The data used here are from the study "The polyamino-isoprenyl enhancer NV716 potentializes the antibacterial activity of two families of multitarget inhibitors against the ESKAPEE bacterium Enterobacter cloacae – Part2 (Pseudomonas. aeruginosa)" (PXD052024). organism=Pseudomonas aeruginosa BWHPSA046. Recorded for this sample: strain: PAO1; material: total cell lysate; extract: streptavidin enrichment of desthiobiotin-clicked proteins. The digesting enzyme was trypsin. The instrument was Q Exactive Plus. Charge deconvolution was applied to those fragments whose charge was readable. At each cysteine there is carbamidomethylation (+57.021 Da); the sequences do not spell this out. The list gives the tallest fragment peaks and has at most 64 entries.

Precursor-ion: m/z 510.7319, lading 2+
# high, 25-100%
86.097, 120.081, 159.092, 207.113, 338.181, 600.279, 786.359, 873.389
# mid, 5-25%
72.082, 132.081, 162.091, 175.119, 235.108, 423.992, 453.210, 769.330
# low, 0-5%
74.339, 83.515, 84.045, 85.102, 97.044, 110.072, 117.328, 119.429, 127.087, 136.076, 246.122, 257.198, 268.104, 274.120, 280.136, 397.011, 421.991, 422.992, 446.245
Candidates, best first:
  FSWFDYR (confidence 0.99)
Theoretical neutral mass: 1019.4501 Da
Error: -0.9 ppm
Share of listed intensity explained: 78%
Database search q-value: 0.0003
Neutral mass: 1019.449 Da
Order taken from the database: none
Assignments: [(120.081, "immonium F"), (136.076, "immonium Y"), (159.092, "immonium W"), (175.119, "y1"), (207.113, "a2"), (235.108, "b2"), (246.122, "int(SW-CO)"), (274.120, "int(SW)"), (338.181, "y2"), (453.210, "y3"), (600.279, "y4"), (769.330, "y5-NH3"), (786.359, "y5"), (873.389, "y6")]